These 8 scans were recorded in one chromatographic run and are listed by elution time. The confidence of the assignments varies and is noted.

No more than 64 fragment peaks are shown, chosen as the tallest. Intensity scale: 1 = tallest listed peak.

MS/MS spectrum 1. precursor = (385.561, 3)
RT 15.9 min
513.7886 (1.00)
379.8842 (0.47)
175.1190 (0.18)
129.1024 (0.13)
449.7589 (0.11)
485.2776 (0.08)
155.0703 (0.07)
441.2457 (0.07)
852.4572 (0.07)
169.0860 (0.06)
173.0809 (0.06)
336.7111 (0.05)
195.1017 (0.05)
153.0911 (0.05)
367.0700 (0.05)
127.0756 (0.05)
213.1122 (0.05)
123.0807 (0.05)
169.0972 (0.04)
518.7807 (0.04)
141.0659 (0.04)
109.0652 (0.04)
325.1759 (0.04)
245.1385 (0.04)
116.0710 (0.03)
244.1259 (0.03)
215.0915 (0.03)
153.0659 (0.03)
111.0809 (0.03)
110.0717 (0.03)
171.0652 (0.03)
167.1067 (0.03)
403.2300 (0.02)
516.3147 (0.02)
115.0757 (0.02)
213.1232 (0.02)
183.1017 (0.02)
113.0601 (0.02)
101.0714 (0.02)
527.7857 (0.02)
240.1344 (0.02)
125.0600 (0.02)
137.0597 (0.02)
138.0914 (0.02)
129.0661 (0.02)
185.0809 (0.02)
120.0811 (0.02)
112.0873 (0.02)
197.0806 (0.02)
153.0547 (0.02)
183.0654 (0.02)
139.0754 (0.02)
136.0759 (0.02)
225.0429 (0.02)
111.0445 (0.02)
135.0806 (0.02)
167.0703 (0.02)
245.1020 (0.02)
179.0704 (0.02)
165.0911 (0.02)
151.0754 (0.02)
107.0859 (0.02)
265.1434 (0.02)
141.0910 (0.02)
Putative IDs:
  KGAPERILDR (very strong)
Elemental formula: C49H87N17O15; Calculated monoisotopic mass: 1153.6568 Da
Peaks accounted for:
513.7886 (1.00) y_9^2+
379.8842 (0.47) prec-NH3^3+
175.1190 (0.18) y_1
129.1024 (0.13) unassigned
449.7589 (0.11) y_7^2+
485.2776 (0.08) y_8^2+
155.0703 (0.07) unassigned
441.2457 (0.07) y_7-NH3^2+
852.4572 (0.07) unassigned
169.0860 (0.06) unassigned
173.0809 (0.06) unassigned
336.7111 (0.05) y_5^2+
195.1017 (0.05) unassigned
153.0911 (0.05) unassigned
367.0700 (0.05) unassigned
127.0756 (0.05) unassigned
213.1122 (0.05) unassigned
123.0807 (0.05) unassigned
169.0972 (0.04) b_2-NH3
518.7807 (0.04) unassigned
141.0659 (0.04) unassigned
109.0652 (0.04) unassigned
325.1759 (0.04) unassigned
245.1385 (0.04) unassigned
116.0710 (0.03) unassigned
244.1259 (0.03) unassigned
215.0915 (0.03) unassigned
153.0659 (0.03) unassigned
111.0809 (0.03) unassigned
110.0717 (0.03) unassigned
171.0652 (0.03) unassigned
167.1067 (0.03) unassigned
403.2300 (0.02) y_3
516.3147 (0.02) y_4
115.0757 (0.02) unassigned
213.1232 (0.02) unassigned
183.1017 (0.02) unassigned
113.0601 (0.02) unassigned
101.0714 (0.02) internal GA-CO
527.7857 (0.02) unassigned
240.1344 (0.02) b_3-NH3
125.0600 (0.02) unassigned
137.0597 (0.02) unassigned
138.0914 (0.02) unassigned
129.0661 (0.02) internal GA
185.0809 (0.02) unassigned
120.0811 (0.02) b_3-H2O^2+
112.0873 (0.02) immonium R-NH3
197.0806 (0.02) unassigned
153.0547 (0.02) unassigned
183.0654 (0.02) unassigned
139.0754 (0.02) unassigned
136.0759 (0.02) unassigned
225.0429 (0.02) unassigned
111.0445 (0.02) unassigned
135.0806 (0.02) unassigned
167.0703 (0.02) unassigned
245.1020 (0.02) unassigned
179.0704 (0.02) unassigned
165.0911 (0.02) unassigned
151.0754 (0.02) unassigned
107.0859 (0.02) unassigned
265.1434 (0.02) unassigned
141.0910 (0.02) unassigned

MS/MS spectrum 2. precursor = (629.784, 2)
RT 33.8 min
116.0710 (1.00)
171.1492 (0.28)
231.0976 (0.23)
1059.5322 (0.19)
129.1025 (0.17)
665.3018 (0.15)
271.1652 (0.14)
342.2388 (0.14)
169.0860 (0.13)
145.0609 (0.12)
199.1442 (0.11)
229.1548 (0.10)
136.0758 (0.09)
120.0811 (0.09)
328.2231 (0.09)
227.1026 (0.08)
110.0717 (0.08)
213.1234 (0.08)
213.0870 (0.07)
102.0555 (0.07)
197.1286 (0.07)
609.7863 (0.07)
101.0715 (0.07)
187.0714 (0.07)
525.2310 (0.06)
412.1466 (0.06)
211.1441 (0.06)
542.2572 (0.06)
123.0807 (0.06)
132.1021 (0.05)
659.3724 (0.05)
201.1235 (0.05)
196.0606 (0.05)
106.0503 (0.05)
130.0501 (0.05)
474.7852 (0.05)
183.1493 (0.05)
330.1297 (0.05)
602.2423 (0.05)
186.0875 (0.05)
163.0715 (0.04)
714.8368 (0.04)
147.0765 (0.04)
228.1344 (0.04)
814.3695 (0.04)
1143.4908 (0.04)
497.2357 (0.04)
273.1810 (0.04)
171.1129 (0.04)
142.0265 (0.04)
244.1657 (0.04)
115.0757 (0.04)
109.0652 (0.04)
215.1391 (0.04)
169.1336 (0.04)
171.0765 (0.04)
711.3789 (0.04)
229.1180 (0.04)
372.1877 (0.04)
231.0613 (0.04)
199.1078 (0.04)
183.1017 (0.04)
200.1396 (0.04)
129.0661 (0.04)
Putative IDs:
  GAGENLGGSAVDDP (strong)
Elemental formula: C50H79N15O23; Calculated monoisotopic mass: 1257.5473 Da; Species: Mus musculus
Peaks accounted for:
116.0710 (1.00) y_1
171.1492 (0.28) unassigned
231.0976 (0.23) y_2
1059.5322 (0.19) unassigned
129.1025 (0.17) unassigned
665.3018 (0.15) unassigned
271.1652 (0.14) unassigned
342.2388 (0.14) unassigned
169.0860 (0.13) unassigned
145.0609 (0.12) unassigned
199.1442 (0.11) unassigned
229.1548 (0.10) unassigned
136.0758 (0.09) unassigned
120.0811 (0.09) unassigned
328.2231 (0.09) unassigned
227.1026 (0.08) unassigned
110.0717 (0.08) unassigned
213.1234 (0.08) unassigned
213.0870 (0.07) y_2-H2O
102.0555 (0.07) immonium E
197.1286 (0.07) unassigned
609.7863 (0.07) unassigned
101.0715 (0.07) a_2
187.0714 (0.07) unassigned
525.2310 (0.06) b_6-NH3
412.1466 (0.06) b_5-NH3
211.1441 (0.06) unassigned
542.2572 (0.06) b_6
123.0807 (0.06) unassigned
132.1021 (0.05) unassigned
659.3724 (0.05) unassigned
201.1235 (0.05) unassigned
196.0606 (0.05) unassigned
106.0503 (0.05) unassigned
130.0501 (0.05) unassigned
474.7852 (0.05) unassigned
183.1493 (0.05) unassigned
330.1297 (0.05) internal VDD
602.2423 (0.05) unassigned
186.0875 (0.05) b_3
163.0715 (0.04) unassigned
714.8368 (0.04) unassigned
147.0765 (0.04) unassigned
228.1344 (0.04) internal LGG
814.3695 (0.04) b_10
1143.4908 (0.04) b_13
497.2357 (0.04) unassigned
273.1810 (0.04) unassigned
171.1129 (0.04) unassigned
142.0265 (0.04) unassigned
244.1657 (0.04) unassigned
115.0757 (0.04) unassigned
109.0652 (0.04) unassigned
215.1391 (0.04) unassigned
169.1336 (0.04) unassigned
171.0765 (0.04) unassigned
711.3789 (0.04) unassigned
229.1180 (0.04) unassigned
372.1877 (0.04) unassigned
231.0613 (0.04) unassigned
199.1078 (0.04) unassigned
183.1017 (0.04) unassigned
200.1396 (0.04) unassigned
129.0661 (0.04) b_2

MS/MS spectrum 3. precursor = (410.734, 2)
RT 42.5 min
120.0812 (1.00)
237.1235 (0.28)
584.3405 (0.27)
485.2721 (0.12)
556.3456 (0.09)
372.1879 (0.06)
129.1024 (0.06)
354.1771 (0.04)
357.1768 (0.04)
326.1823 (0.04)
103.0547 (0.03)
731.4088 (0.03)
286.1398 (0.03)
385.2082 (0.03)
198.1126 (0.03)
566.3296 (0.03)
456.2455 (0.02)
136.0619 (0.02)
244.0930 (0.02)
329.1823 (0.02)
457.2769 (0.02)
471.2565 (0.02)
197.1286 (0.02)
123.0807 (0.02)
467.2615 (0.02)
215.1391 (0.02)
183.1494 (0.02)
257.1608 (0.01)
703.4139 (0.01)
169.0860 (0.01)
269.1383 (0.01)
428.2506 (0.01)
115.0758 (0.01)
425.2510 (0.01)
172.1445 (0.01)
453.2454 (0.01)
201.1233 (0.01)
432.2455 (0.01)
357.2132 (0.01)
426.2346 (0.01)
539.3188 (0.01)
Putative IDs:
  KAGDLVFA (strong)
Elemental formula: C38H61N9O11; Calculated monoisotopic mass: 819.4491 Da; Species: Mus musculus
Peaks accounted for:
120.0812 (1.00) immonium F
237.1235 (0.28) y_2
584.3405 (0.27) b_6
485.2721 (0.12) b_5
556.3456 (0.09) a_6
372.1879 (0.06) b_4
129.1024 (0.06) unassigned
354.1771 (0.04) b_4-H2O
357.1768 (0.04) internal AGDL
326.1823 (0.04) unassigned
103.0547 (0.03) unassigned
731.4088 (0.03) b_7
286.1398 (0.03) internal GDL
385.2082 (0.03) internal GDLV
198.1126 (0.03) unassigned
566.3296 (0.03) b_6-H2O
456.2455 (0.02) unassigned
136.0619 (0.02) unassigned
244.0930 (0.02) internal AGD
329.1823 (0.02) unassigned
457.2769 (0.02) a_5
471.2565 (0.02) unassigned
197.1286 (0.02) unassigned
123.0807 (0.02) unassigned
467.2615 (0.02) b_5-H2O
215.1391 (0.02) unassigned
183.1494 (0.02) unassigned
257.1608 (0.01) b_3
703.4139 (0.01) a_7
169.0860 (0.01) unassigned
269.1383 (0.01) unassigned
428.2506 (0.01) unassigned
115.0758 (0.01) unassigned
425.2510 (0.01) unassigned
172.1445 (0.01) a_2
453.2454 (0.01) unassigned
201.1233 (0.01) unassigned
432.2455 (0.01) unassigned
357.2132 (0.01) unassigned
426.2346 (0.01) unassigned
539.3188 (0.01) unassigned

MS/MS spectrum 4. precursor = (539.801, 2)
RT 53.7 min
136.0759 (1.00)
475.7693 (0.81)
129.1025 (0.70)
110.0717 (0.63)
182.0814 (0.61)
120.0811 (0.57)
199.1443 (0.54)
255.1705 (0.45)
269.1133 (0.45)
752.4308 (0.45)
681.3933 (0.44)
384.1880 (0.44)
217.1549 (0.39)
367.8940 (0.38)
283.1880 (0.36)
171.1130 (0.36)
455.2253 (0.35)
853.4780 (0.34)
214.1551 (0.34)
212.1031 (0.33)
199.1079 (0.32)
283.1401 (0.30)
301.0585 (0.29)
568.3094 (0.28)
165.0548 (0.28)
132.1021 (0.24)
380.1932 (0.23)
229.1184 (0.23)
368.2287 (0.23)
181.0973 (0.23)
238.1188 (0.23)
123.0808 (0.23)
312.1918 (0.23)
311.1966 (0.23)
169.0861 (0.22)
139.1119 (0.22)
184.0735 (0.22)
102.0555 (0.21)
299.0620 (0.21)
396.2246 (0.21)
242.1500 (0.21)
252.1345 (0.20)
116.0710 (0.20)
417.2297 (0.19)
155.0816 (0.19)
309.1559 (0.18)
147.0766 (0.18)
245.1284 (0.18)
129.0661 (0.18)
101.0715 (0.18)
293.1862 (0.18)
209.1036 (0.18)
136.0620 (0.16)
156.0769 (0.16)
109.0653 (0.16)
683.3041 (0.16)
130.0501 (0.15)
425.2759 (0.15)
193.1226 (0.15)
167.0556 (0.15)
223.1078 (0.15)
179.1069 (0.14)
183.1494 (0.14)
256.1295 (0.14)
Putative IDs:
  AGPTALLAHEV (very strong)
Elemental formula: C48H79N13O15; Calculated monoisotopic mass: 1077.5819 Da; Species: Mus musculus
Peaks accounted for:
136.0759 (1.00) unassigned
475.7693 (0.81) y_9^2+
129.1025 (0.70) unassigned
110.0717 (0.63) immonium H
182.0814 (0.61) unassigned
120.0811 (0.57) unassigned
199.1443 (0.54) unassigned
255.1705 (0.45) unassigned
269.1133 (0.45) unassigned
752.4308 (0.45) y_7
681.3933 (0.44) y_6
384.1880 (0.44) y_3
217.1549 (0.39) unassigned
367.8940 (0.38) unassigned
283.1880 (0.36) unassigned
171.1130 (0.36) unassigned
455.2253 (0.35) y_4
853.4780 (0.34) y_8
214.1551 (0.34) unassigned
212.1031 (0.33) unassigned
199.1079 (0.32) unassigned
283.1401 (0.30) unassigned
301.0585 (0.29) unassigned
568.3094 (0.28) y_5
165.0548 (0.28) unassigned
132.1021 (0.24) unassigned
380.1932 (0.23) b_5-H2O
229.1184 (0.23) y_2-H2O
368.2287 (0.23) unassigned
181.0973 (0.23) unassigned
238.1188 (0.23) internal GPT-H2O
123.0808 (0.23) unassigned
312.1918 (0.23) unassigned
311.1966 (0.23) unassigned
169.0861 (0.22) unassigned
139.1119 (0.22) unassigned
184.0735 (0.22) unassigned
102.0555 (0.21) immonium E
299.0620 (0.21) unassigned
396.2246 (0.21) unassigned
242.1500 (0.21) unassigned
252.1345 (0.20) unassigned
116.0710 (0.20) unassigned
417.2297 (0.19) unassigned
155.0816 (0.19) unassigned
309.1559 (0.18) b_4-H2O
147.0766 (0.18) unassigned
245.1284 (0.18) unassigned
129.0661 (0.18) b_2
101.0715 (0.18) a_2
293.1862 (0.18) unassigned
209.1036 (0.18) unassigned
136.0620 (0.16) unassigned
156.0769 (0.16) unassigned
109.0653 (0.16) unassigned
683.3041 (0.16) unassigned
130.0501 (0.15) unassigned
425.2759 (0.15) unassigned
193.1226 (0.15) unassigned
167.0556 (0.15) unassigned
223.1078 (0.15) unassigned
179.1069 (0.14) unassigned
183.1494 (0.14) unassigned
256.1295 (0.14) internal GPT

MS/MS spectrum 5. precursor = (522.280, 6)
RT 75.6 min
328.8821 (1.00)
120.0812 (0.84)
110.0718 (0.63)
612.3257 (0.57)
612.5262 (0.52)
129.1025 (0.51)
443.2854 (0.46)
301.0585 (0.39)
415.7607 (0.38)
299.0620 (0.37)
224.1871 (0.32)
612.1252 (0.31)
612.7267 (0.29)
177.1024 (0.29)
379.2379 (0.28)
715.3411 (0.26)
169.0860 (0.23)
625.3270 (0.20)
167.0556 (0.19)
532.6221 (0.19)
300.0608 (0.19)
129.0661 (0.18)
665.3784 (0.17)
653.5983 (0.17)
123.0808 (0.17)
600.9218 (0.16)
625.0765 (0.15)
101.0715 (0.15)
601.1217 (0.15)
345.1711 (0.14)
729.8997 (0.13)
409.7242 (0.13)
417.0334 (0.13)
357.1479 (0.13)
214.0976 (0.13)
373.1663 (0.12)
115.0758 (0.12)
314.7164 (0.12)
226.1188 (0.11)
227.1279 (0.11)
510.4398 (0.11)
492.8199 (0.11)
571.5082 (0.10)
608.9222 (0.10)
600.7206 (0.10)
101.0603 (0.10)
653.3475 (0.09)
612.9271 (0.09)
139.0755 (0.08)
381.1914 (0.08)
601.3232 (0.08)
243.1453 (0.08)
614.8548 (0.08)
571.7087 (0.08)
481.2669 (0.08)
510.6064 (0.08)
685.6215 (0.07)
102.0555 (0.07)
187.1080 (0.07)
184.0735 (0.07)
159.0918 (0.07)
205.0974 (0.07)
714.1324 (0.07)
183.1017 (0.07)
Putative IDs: no reliable match

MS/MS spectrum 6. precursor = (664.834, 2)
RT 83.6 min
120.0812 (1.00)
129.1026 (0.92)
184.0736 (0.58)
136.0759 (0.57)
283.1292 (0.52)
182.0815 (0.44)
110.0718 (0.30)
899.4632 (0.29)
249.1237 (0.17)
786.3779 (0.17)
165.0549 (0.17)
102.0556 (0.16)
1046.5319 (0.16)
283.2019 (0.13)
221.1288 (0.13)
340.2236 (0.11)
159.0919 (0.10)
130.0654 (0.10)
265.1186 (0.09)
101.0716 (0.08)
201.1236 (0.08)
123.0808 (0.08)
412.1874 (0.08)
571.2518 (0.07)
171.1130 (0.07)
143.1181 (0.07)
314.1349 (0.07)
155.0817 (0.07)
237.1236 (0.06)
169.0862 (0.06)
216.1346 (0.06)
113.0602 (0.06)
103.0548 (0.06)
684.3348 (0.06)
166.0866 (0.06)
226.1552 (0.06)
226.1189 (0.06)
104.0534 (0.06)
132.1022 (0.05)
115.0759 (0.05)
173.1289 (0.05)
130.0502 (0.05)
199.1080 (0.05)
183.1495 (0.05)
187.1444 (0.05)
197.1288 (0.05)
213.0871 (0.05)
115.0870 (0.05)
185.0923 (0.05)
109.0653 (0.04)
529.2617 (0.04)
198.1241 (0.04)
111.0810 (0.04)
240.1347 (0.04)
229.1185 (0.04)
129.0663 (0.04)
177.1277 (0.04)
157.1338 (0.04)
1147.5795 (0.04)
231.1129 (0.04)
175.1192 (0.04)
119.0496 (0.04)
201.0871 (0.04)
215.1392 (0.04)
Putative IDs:
  KSPTDWALFTY (strong)
Elemental formula: C64H89N13O18; Calculated monoisotopic mass: 1327.6449 Da
Peaks accounted for:
120.0812 (1.00) immonium F
129.1026 (0.92) unassigned
184.0736 (0.58) unassigned
136.0759 (0.57) immonium Y
283.1292 (0.52) y_2
182.0815 (0.44) y_1
110.0718 (0.30) unassigned
899.4632 (0.29) b_8
249.1237 (0.17) internal FT
786.3779 (0.17) b_7
165.0549 (0.17) unassigned
102.0556 (0.16) unassigned
1046.5319 (0.16) b_9
283.2019 (0.13) unassigned
221.1288 (0.13) internal FT-CO
340.2236 (0.11) unassigned
159.0919 (0.10) immonium W
130.0654 (0.10) unassigned
265.1186 (0.09) y_2-H2O
101.0716 (0.08) unassigned
201.1236 (0.08) unassigned
123.0808 (0.08) unassigned
412.1874 (0.08) y_3-H2O
571.2518 (0.07) internal PTDWA
171.1130 (0.07) unassigned
143.1181 (0.07) unassigned
314.1349 (0.07) internal PTD
155.0817 (0.07) unassigned
237.1236 (0.06) unassigned
169.0862 (0.06) unassigned
216.1346 (0.06) b_2
113.0602 (0.06) unassigned
103.0548 (0.06) unassigned
684.3348 (0.06) internal PTDWAL
166.0866 (0.06) unassigned
226.1552 (0.06) unassigned
226.1189 (0.06) unassigned
104.0534 (0.06) unassigned
132.1022 (0.05) unassigned
115.0759 (0.05) unassigned
173.1289 (0.05) unassigned
130.0502 (0.05) unassigned
199.1080 (0.05) b_2-NH3
183.1495 (0.05) unassigned
187.1444 (0.05) unassigned
197.1288 (0.05) unassigned
213.0871 (0.05) unassigned
115.0870 (0.05) unassigned
185.0923 (0.05) internal SP
109.0653 (0.04) unassigned
529.2617 (0.04) b_5
198.1241 (0.04) b_2-H2O
111.0810 (0.04) unassigned
240.1347 (0.04) unassigned
229.1185 (0.04) unassigned
129.0663 (0.04) unassigned
177.1277 (0.04) unassigned
157.1338 (0.04) unassigned
1147.5795 (0.04) b_10
231.1129 (0.04) internal FT-H2O
175.1192 (0.04) unassigned
119.0496 (0.04) unassigned
201.0871 (0.04) unassigned
215.1392 (0.04) unassigned

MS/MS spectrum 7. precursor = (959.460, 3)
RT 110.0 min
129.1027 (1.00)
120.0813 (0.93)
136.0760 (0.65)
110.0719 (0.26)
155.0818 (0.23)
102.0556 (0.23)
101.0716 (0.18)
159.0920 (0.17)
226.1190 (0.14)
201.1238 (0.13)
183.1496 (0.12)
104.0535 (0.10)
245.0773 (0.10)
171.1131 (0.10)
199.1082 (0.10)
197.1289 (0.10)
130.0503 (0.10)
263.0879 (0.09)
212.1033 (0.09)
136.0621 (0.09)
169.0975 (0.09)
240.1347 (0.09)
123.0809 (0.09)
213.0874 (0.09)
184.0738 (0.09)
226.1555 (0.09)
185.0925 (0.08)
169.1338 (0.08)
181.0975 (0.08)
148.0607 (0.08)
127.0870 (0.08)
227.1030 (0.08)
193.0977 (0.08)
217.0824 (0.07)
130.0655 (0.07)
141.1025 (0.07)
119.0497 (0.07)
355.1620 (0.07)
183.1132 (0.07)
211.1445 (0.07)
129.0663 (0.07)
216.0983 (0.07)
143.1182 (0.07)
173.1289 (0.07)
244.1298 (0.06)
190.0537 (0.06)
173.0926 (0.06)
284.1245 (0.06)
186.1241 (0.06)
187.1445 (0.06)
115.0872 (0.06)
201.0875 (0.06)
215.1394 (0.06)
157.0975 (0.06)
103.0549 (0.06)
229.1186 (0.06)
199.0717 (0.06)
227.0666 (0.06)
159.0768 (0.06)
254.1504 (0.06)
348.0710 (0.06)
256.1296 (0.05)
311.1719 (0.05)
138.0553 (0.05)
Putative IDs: no peptide assigned

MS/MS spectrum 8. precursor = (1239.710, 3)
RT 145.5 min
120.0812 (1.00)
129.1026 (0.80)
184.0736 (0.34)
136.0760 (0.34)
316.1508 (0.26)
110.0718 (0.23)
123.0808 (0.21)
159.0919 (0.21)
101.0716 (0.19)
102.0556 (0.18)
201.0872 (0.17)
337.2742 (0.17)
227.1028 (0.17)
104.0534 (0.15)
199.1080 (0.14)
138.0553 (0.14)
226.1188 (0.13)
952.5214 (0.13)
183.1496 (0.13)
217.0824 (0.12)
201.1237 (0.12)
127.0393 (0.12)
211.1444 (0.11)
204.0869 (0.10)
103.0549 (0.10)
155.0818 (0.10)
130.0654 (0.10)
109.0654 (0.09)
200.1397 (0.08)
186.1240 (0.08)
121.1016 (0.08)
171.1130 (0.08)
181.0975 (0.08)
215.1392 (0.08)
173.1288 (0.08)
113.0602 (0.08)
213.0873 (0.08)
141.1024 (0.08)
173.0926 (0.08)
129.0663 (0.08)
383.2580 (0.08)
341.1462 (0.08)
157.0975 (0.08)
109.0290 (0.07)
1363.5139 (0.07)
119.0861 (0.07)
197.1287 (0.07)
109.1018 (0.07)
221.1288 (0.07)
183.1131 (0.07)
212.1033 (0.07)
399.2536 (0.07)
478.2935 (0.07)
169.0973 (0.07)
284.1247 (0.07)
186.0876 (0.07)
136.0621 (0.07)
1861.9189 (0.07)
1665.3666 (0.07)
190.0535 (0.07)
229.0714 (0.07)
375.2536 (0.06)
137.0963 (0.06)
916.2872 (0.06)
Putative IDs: not identified

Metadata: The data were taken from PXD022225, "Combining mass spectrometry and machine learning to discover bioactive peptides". The sample was sourced from Mus musculus. Heat-stabilized tissue extracted with 0.5% acetic acid or 6 M urea, 10 kDa MWCO filtration, C8 StageTips, no reduction/alkylation; nano-LC C18 160 min gradient on Q Exactive/QE HF, top6 HCD DDA. Recorded for this sample: material: brain; strain: C57BL/KS; genotype: Lepr db/+; health: lean control; time: age 15 weeks. Peptides analyzed as is, no protease digest. Frag. method: HCD.